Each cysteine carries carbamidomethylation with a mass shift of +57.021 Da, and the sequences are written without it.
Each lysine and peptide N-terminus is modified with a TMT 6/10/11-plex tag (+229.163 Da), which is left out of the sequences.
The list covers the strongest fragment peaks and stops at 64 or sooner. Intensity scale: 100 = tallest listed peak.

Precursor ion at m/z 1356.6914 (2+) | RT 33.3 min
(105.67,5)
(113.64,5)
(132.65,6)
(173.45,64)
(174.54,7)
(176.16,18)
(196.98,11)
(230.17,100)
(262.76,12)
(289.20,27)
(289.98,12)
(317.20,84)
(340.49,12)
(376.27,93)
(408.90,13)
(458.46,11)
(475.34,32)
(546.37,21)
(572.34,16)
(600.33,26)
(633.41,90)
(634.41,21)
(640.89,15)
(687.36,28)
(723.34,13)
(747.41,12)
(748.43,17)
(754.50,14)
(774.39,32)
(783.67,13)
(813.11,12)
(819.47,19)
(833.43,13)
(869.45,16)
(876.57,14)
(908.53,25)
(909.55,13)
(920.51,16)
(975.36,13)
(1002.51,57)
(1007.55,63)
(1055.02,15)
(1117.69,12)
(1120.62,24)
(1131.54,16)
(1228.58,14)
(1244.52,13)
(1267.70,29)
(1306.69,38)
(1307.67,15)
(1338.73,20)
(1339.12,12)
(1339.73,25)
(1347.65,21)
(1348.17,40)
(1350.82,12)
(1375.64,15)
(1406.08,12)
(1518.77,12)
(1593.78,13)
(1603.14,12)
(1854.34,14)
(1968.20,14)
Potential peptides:
#1 SPWSSLDENEAFLSTADSAVK (99%)
Mods: only the fixed ones | Calculated monoisotopic mass: 2711.3696 Da | Mass error: -0.5 ppm | Bonds covered: 17 of 20 | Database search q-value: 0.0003 | Precursor neutral mass: 2711.368 Da
Assigned peaks: 230.17 (whole tag), 289.20 (a1), 317.20 (b1), 376.27 (y1), 475.34 (y2), 546.37 (y3), 572.34 (a3), 600.33 (b3), 633.41 (y4), 687.36 (b4), 748.43 (y5), 774.39 (b5), 819.47 (y6), 869.45 (b6-H2O), 920.51 (y7), 1002.51 (b7), 1007.55 (y8), 1120.62 (y9), 1131.54 (b8), 1228.58 (b9-NH3), 1267.70 (y10), 1338.73 (y11), 1339.73 (y11+i), 1347.65 (precursor-H2O²⁺), 1348.17 (precursor-NH3²⁺)

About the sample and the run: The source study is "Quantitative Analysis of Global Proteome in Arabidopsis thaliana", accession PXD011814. The sample derives from Arabidopsis thaliana. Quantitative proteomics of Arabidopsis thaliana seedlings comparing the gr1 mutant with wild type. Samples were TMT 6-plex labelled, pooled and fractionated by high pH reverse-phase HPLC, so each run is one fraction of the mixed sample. Sample conditions: material: seedling. Protein cleavage by trypsin. Measured on Q Exactive (HCD).